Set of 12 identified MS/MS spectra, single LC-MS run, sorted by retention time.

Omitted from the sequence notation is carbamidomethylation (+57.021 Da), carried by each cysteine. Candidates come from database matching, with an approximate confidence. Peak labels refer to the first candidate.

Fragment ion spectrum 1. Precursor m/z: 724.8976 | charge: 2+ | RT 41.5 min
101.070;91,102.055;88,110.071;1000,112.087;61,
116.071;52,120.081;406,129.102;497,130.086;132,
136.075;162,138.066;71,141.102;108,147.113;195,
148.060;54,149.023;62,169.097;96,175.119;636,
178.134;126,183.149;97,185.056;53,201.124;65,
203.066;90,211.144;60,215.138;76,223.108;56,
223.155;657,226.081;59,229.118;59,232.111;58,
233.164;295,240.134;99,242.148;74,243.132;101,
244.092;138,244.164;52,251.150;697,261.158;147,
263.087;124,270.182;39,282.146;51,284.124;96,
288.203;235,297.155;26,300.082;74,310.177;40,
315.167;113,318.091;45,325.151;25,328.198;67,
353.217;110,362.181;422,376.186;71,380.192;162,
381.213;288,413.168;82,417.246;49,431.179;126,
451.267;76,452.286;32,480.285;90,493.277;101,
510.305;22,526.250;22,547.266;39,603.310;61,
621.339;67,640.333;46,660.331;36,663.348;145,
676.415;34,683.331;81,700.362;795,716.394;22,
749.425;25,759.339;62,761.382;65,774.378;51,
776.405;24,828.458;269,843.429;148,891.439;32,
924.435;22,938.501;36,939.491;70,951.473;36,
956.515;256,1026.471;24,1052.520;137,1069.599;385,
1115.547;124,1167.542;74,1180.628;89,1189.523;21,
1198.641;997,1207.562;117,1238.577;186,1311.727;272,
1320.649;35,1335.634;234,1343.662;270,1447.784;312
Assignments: [(175.119, "y1 +R"), (288.203, "y2 +L"), (417.246, "y3 +E"), (603.310, "y5 +GE"), (700.362, "y6 +P"), (828.458, "y7 +K"), (956.515, "y8 +Q"), (1069.599, "y9 +L"), (1198.641, "y10 +E"), (1311.727, "y11 +L"), (251.150, "b2 +HL"), (380.192, "b3 +E"), (493.277, "b4 +L"), (621.339, "b5 +Q"), (749.425, "b6 +K"), (683.331, "y6-NH3"), (938.501, "y8-H2O"), (939.491, "y8-NH3"), (1180.628, "y10-H2O"), (362.181, "b3-H2O"), (223.155, "a2"), (215.138, "int LE-CO"), (242.148, "int LQ"), (243.132, "int LE"), (284.124, "int PGE"), (413.168, "int PGEE"), (526.250, "int PGEEL"), (101.070, "imm. Q"), (102.055, "imm. E"), (110.071, "imm. H"), (112.087, "imm. R-NH3")]
Match: HLELQKPGEELR
Confidence: 0.99
Modifications: none | Chemical formula: C63H105N19O20 | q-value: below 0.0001 | Species: Schistosoma mansoni | Residues whose order the peaks leave open: G8-E9

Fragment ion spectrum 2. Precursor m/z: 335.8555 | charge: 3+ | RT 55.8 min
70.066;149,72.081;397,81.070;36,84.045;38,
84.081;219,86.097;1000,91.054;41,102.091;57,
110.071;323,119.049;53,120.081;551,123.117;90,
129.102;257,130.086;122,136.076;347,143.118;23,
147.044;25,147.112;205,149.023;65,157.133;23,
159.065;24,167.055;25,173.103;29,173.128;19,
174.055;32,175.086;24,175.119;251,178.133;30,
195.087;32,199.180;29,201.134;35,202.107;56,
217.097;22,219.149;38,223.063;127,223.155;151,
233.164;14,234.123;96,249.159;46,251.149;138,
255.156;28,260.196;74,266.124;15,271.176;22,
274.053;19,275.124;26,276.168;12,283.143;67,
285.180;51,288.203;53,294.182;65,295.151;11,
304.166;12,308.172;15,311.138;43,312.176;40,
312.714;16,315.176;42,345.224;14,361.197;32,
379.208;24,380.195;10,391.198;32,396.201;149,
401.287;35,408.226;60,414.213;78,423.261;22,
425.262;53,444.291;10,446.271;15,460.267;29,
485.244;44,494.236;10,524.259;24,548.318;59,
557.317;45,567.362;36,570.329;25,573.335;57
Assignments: [(147.112, "y1 +K"), (294.182, "y2 +F"), (408.226, "y3 +N"), (251.149, "b2 +HI"), (414.213, "b3 +Y"), (485.244, "b4 +A"), (129.102, "y1-H2O"), (130.086, "y1-NH3"), (276.168, "y2-H2O"), (391.198, "y3-NH3"), (396.201, "b3-H2O"), (234.123, "b4-H2O++"), (223.155, "a2"), (84.081, "imm. K-NH3"), (86.097, "imm. L/I"), (110.071, "imm. H"), (120.081, "imm. F"), (136.076, "imm. Y")]
Match: HIYAINFK
Confidence: 0.99
Modifications: none | Chemical formula: C49H72N12O11 | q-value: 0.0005 | Species: Schistosoma mansoni | Residues whose order the peaks leave open: H1-I2

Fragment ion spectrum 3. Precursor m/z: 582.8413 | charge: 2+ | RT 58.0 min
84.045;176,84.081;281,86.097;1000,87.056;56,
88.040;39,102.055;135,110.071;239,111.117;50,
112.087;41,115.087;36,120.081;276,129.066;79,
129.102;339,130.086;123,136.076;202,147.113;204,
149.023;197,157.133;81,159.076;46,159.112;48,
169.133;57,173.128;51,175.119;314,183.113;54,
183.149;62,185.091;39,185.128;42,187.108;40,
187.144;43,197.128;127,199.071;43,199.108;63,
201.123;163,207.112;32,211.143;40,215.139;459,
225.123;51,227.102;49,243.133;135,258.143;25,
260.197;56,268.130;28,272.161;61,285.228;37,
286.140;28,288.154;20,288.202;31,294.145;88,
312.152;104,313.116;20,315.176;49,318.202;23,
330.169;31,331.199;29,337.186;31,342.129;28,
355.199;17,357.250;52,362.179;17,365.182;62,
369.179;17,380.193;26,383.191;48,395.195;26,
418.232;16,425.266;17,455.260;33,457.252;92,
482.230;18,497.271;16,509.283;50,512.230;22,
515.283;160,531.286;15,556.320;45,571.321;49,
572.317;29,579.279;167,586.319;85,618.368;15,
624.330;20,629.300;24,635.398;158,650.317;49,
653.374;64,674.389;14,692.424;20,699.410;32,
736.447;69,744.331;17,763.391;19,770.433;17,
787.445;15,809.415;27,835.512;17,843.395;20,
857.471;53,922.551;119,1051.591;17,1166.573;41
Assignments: [(175.119, "y1 +R"), (425.266, "y3 +LH"), (635.398, "y5 +PL"), (318.202, "y5++"), (736.447, "y6 +T"), (835.512, "y7 +V"), (922.551, "y8 +S"), (1051.591, "y9 +E"), (243.133, "b2 +IE"), (330.169, "b3 +S"), (618.368, "y5-NH3"), (225.123, "b2-H2O"), (312.152, "b3-H2O"), (215.139, "a2"), (288.154, "int SVT"), (84.045, "imm. E-H2O"), (86.097, "imm. L/I"), (102.055, "imm. E"), (110.071, "imm. H"), (112.087, "imm. R-NH3")]
Match: IESVTPLLHR
Confidence: 0.99
Modifications: none | Chemical formula: C52H89N15O15 | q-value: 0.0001 | Residues whose order the peaks leave open: P6-L7, L8-H9
Probably co-isolated: EISALAPSTM[+15.9949]K (2+), giving y1 147.113, y3 395.195, y4 482.230, y5 579.279, y6 650.317

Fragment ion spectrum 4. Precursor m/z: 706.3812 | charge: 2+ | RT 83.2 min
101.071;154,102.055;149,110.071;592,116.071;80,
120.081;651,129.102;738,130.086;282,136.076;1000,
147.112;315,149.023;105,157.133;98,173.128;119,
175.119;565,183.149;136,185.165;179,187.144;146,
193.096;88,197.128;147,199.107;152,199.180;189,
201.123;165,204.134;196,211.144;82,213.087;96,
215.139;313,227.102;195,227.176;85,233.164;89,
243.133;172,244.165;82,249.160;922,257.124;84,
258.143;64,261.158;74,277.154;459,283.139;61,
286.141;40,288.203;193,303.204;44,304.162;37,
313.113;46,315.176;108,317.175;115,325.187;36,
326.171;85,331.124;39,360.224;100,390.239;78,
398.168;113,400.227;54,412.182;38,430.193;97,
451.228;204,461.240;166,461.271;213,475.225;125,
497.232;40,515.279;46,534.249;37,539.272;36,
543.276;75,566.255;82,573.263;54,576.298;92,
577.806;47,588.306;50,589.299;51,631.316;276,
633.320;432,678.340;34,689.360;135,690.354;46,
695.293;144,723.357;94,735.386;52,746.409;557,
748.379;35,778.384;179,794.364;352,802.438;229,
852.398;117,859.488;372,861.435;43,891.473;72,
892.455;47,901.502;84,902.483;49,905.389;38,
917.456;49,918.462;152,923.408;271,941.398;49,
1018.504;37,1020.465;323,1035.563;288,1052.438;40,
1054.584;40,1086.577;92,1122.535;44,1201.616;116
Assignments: [(175.119, "y1 +R"), (304.162, "y2 +E"), (901.502, "y8"), (515.279, "y9++ +Q"), (1086.577, "y10 +G"), (1201.616, "y11 +D"), (211.144, "b2 +LP"), (326.171, "b3 +D"), (183.149, "a2"), (101.071, "imm. Q"), (102.055, "imm. E")]
Match: LPDGQLLNIGSER
Confidence: 0.90
Modifications: none | Chemical formula: C60H102N18O21 | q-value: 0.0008 | Species: Schistosoma mansoni | Residues whose order the peaks leave open: L1-P2, L6-S11

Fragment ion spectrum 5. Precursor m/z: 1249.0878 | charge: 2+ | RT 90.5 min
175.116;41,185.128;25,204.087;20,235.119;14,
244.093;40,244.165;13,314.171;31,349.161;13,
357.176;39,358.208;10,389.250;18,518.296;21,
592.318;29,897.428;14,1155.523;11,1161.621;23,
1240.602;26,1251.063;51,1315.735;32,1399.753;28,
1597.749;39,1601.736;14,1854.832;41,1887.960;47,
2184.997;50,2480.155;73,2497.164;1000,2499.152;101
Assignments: [(175.116, "y1 +R"), (389.250, "y3 +TI"), (518.296, "y4 +E"), (897.428, "y7 +SYE"), (1155.523, "y9 +EE"), (1597.749, "y13"), (1854.832, "y15 +QE"), (185.128, "b2 +AL"), (314.171, "b3 +E"), (2497.164, "precursor")]
Match: ALEISEQESAQREESYEETIR
Confidence: 0.90
Modifications: none | Chemical formula: C103H165N29O43 | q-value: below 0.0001 | Residues whose order the peaks leave open: A1-L2, I4-E6, Q7-E8, S9-R12, S15-E17, T19-I20

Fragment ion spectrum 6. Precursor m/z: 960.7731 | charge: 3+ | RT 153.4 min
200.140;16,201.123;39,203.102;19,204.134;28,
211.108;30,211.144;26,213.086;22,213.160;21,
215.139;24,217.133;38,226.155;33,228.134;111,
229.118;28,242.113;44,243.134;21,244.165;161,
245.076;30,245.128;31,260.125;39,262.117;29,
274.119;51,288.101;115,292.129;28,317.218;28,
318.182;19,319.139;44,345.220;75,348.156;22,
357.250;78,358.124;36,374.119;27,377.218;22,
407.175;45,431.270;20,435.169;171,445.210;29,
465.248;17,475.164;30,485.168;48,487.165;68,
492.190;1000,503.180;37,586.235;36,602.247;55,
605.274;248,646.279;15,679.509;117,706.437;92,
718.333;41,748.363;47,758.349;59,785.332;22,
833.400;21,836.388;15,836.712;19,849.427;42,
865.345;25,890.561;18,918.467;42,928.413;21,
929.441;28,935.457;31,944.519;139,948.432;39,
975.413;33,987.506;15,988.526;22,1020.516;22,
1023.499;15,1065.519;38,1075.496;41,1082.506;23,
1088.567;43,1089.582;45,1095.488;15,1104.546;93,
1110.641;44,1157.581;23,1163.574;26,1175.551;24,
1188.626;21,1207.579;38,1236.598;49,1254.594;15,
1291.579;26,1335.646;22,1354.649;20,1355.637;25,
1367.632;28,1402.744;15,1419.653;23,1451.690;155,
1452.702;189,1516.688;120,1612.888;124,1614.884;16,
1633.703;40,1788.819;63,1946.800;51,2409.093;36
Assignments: [(204.134, "y2 +GK"), (317.218, "y3 +L"), (1020.516, "y10"), (1157.581, "y11 +H"), (1788.819, "y16"), (2409.093, "y21"), (228.134, "b2 +VQ"), (211.108, "b2-NH3"), (1075.496, "b9-NH3"), (200.140, "a2")]
Match: VQFPPSYLCPTCWSHSSTGELELGK
Confidence: 0.90
Modifications: only the fixed ones | Chemical formula: C128H190N32O40S2 | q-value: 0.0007 | Species: Schistosoma mansoni | Residues whose order the peaks leave open: V1-Q2, F3-P4, P5-C9, P10-S14, S16-E22, G24-K25

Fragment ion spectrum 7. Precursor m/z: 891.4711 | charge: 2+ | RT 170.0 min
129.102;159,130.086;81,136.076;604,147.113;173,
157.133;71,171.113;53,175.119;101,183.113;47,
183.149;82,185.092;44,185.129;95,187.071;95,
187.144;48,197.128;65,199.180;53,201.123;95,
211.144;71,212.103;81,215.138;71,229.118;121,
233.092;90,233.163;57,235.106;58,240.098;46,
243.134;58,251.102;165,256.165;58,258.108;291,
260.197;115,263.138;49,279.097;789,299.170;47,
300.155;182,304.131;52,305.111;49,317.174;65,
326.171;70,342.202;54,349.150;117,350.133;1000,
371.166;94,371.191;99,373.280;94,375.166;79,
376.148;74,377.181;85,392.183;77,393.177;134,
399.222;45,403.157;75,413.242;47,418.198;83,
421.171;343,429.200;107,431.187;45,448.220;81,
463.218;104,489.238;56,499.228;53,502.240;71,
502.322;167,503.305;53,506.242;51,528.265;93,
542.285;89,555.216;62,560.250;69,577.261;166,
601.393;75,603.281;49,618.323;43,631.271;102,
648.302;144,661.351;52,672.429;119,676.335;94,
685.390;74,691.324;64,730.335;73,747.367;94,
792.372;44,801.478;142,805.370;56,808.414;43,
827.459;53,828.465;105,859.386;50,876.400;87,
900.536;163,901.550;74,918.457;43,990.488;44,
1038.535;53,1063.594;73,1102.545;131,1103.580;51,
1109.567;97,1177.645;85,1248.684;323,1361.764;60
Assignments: [(147.113, "y1 +K"), (260.197, "y2 +I"), (373.280, "y3 +I"), (502.322, "y4 +E"), (601.393, "y5 +V"), (672.429, "y6 +A"), (801.478, "y7 +E"), (900.536, "y8 +V"), (1063.594, "y9 +Y"), (1177.645, "y10 +N"), (1248.684, "y11 +A"), (1361.764, "y12 +I"), (279.097, "b2 +YD"), (350.133, "b3 +A"), (421.171, "b4 +A"), (129.102, "y1-H2O"), (130.086, "y1-NH3"), (403.157, "b4-H2O"), (251.102, "a2"), (393.177, "a4"), (157.133, "int AI-CO"), (171.113, "int AV"), (185.129, "int AI"), (187.071, "int DA"), (201.123, "int VE-CO"), (215.138, "int EI-CO"), (229.118, "int VE"), (243.134, "int EI"), (256.165, "int AAI"), (258.108, "int DAA"), (263.138, "int YV"), (299.170, "int IAN"), (300.155, "int VEA"), (342.202, "int VEI"), (349.150, "int ANY"), (371.191, "int DAAI"), (377.181, "int NYV"), (392.183, "int YVE"), (399.222, "int VEAV"), (413.242, "int AVEI"), (429.200, "int EAVE"), (448.220, "int ANYV"), (463.218, "int YVEA"), (136.076, "imm. Y")]
Match: YDAAIANYVEAVEIIK
Confidence: 0.99
Modifications: none | Chemical formula: C82H128N18O26 | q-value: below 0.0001 | Residues whose order the peaks leave open: Y1-D2

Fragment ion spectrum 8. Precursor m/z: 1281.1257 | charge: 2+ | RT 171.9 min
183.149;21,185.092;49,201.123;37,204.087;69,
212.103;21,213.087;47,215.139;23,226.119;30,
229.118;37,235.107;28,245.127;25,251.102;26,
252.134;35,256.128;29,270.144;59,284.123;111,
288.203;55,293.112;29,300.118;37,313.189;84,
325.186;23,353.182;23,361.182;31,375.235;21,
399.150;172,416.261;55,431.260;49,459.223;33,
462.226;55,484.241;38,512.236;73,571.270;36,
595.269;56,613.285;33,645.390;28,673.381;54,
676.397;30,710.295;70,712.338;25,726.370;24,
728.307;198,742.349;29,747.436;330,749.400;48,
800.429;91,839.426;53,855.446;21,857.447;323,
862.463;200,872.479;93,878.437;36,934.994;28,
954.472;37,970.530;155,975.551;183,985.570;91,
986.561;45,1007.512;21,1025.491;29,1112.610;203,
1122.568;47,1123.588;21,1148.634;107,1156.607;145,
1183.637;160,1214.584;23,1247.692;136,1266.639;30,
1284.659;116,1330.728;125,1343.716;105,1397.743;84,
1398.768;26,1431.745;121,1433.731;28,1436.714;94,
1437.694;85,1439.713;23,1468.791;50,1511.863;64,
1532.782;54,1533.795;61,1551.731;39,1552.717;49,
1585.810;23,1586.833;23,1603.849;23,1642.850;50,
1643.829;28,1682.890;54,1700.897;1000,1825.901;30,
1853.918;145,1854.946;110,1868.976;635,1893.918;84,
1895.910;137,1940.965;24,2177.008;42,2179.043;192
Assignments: [(416.261, "y3 +IQR"), (749.400, "y6 +FAD"), (878.437, "y7 +E"), (1122.568, "y9 +ML"), (1436.714, "y11 +WQ"), (1551.731, "y12 +D"), (256.128, "b3 +APS"), (1439.713, "b13"), (1552.717, "b14-H2O")]
Match: APSKPGEPFVDWQMLEFADIQR
Confidence: 0.90
Modifications: none | Chemical formula: C117H173N29O34S | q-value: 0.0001 | Species: Schistosoma mansoni | Residues whose order the peaks leave open: A1-S3, K4-V10, W12-Q13, M14-L15, F17-D19, I20-R22
Probably co-isolated: KGSITSVQAIYVPADDLTDPAPATTFAHLDATTVLSR (3+), giving y3 375.235, y6 676.397, y7 747.436, y8 862.463, y9 975.551, b10 985.570, y10 1112.610, b11 1148.634, y15 1603.849, y16 1700.897

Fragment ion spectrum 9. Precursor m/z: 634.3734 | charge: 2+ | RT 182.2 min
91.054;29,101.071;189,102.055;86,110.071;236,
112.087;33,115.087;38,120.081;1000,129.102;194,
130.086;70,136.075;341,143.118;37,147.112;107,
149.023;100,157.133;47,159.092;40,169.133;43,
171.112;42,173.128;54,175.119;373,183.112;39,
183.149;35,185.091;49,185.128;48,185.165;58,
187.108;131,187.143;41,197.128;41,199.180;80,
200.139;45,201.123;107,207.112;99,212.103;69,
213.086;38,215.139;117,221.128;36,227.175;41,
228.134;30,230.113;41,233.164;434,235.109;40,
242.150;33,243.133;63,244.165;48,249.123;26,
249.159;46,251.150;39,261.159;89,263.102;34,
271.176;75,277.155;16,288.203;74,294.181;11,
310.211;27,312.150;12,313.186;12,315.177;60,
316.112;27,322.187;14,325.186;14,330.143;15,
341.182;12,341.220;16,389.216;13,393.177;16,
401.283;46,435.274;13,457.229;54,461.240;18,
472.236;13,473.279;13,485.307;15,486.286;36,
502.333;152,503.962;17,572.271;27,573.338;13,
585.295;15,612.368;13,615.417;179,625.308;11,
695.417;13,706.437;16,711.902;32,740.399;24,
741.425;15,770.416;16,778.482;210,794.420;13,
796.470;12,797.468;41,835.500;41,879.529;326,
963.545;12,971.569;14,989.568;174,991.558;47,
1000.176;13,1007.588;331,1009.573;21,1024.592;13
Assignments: [(175.119, "y1 +R"), (288.203, "y2 +L"), (401.283, "y3 +L"), (502.333, "y4 +T"), (615.417, "y5 +L"), (778.482, "y6 +Y"), (879.529, "y7 +T"), (1007.588, "y8 +Q"), (261.159, "b2 +FI"), (389.216, "b3 +Q"), (271.176, "y2-NH3"), (485.307, "y4-NH3"), (989.568, "y8-H2O"), (233.164, "a2"), (187.143, "int LT-CO"), (197.128, "int LT-H2O"), (199.180, "int LL-CO"), (212.103, "int QT-H2O"), (215.139, "int LT"), (227.175, "int LL"), (230.113, "int QT"), (242.150, "int IQ"), (249.159, "int YL-CO"), (277.155, "int YL"), (393.177, "int QTY"), (101.071, "imm. Q"), (112.087, "imm. R-NH3"), (120.081, "imm. F"), (136.075, "imm. Y")]
Match: FIQTYLTLLR
Confidence: 0.99
Modifications: none | Chemical formula: C61H98N14O15 | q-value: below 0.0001 | Species: Schistosoma mansoni | Residues whose order the peaks leave open: F1-I2

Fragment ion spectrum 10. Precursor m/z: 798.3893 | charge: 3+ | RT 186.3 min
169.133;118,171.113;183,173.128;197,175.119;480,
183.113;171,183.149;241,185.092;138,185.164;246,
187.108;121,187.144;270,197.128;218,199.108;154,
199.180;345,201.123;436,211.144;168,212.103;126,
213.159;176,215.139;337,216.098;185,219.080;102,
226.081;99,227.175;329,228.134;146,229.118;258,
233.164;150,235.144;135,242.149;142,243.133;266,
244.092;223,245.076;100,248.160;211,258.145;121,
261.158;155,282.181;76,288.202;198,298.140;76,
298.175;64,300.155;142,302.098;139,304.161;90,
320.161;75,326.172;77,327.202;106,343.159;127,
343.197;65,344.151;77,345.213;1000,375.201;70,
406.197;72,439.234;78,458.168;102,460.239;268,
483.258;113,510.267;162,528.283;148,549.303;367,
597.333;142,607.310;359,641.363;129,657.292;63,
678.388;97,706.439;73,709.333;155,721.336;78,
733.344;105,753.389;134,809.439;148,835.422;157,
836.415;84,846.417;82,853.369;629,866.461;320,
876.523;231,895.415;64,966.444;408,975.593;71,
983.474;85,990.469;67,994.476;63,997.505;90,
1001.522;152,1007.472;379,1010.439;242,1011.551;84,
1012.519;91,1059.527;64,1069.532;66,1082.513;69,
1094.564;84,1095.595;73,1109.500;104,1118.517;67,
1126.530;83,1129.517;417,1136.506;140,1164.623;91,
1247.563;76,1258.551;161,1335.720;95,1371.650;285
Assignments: [(248.160, "y2 +TK"), (345.213, "y3 +P"), (460.239, "y4 +D"), (607.310, "y5 +F"), (304.161, "y5++"), (835.422, "y7 +EV"), (1007.472, "y9 +GD"), (1136.506, "y10 +E"), (528.283, "b6"), (641.363, "b7 +I"), (327.202, "y3-H2O"), (1118.517, "y10-H2O"), (212.103, "b3-H2O"), (510.267, "b6-H2O"), (216.098, "int TGG"), (300.155, "int LAD"), (302.098, "int EGD")]
Match: ATGGQLIVSLADMEGDEVFDPTK
Confidence: 0.90
Modifications: none | Chemical formula: C103H165N25O38S | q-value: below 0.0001 | Residues whose order the peaks leave open: A1-L6, V8-M13, G15-D16, E17-V18, T22-K23

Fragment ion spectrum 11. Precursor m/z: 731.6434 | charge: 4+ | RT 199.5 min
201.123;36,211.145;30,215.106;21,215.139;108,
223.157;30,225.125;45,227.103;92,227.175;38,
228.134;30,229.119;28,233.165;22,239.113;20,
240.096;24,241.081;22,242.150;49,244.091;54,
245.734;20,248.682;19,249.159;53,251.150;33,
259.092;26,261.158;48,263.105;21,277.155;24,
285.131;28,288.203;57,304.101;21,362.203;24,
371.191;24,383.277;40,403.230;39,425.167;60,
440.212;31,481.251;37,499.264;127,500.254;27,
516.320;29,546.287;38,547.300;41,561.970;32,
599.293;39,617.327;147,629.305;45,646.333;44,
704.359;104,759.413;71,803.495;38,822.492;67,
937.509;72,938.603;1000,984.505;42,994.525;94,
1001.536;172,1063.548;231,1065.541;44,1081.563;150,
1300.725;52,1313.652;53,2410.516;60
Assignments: [(261.158, "y2 +NK"), (362.203, "y3 +T"), (499.264, "y4 +H"), (646.333, "y5 +F"), (759.413, "y6 +L"), (1001.536, "y8 +EI"), (227.175, "b2 +LI"), (383.277, "b3 +R"), (822.492, "b7"), (937.509, "b8 +D"), (994.525, "b9 +G"), (1081.563, "b10 +S"), (481.251, "y4-H2O"), (629.305, "y5-NH3"), (984.505, "y8-NH3"), (288.203, "b5-H2O++"), (403.230, "b7-NH3++"), (1063.548, "b10-H2O"), (440.212, "int PLND")]
Match: LIRPLNDDGSLTSLQDAIEILFHTNK
Confidence: 0.90
Modifications: none | Chemical formula: C129H211N35O42 | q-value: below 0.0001 | Species: Schistosoma mansoni | Residues whose order the peaks leave open: P4-D7, L11-I18, E19-I20, N25-K26

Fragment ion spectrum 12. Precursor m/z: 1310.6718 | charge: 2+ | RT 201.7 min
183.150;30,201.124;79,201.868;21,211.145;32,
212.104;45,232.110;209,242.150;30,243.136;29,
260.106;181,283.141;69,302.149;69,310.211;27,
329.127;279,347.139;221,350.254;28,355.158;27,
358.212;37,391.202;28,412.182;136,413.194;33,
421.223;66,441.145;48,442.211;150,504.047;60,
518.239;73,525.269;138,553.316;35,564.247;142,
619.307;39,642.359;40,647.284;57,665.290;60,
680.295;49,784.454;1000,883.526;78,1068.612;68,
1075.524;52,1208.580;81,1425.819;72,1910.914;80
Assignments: [(784.454, "y7"), (883.526, "y8 +V"), (1068.612, "y10 +NA"), (1425.819, "y13 +PLF"), (260.106, "b2 +CV"), (347.139, "b3 +S"), (329.127, "b3-H2O"), (442.211, "b4-H2O"), (232.110, "a2"), (183.150, "int PL-CO"), (201.124, "int SI"), (211.145, "int PL"), (212.104, "int PN"), (243.136, "int EL"), (283.141, "int PNA"), (302.149, "int PGF"), (358.212, "int PLF"), (412.182, "int PNAE"), (525.269, "int PNAEL"), (564.247, "int PGFFD"), (642.359, "int PLFNAV"), (665.290, "int PGFFDT")]
Match: CVSIAPGFFDTPLFNAVPNAELLK
Confidence: 0.90
Modifications: only the fixed ones | Chemical formula: C122H186N28O34S | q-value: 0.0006 | Species: Schistosoma mansoni | Residues whose order the peaks leave open: C1-V2, I4-T11, P12-F14, N15-A16, P18-K24

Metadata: Sample species: Schistosoma mansoni. The study maps the proteins of the esophagus and gut of adult Schistosoma mansoni to find vaccine candidates targeted by protective immunity. Dissected esophageal fragments and male heads were compared by shotgun proteomics with the posterior third of the male body, used as a reference proteome for relative quantification. Sample conditions: material: male head; time: adult, 45 days after mouse infection; sex: male. The protease here was trypsin.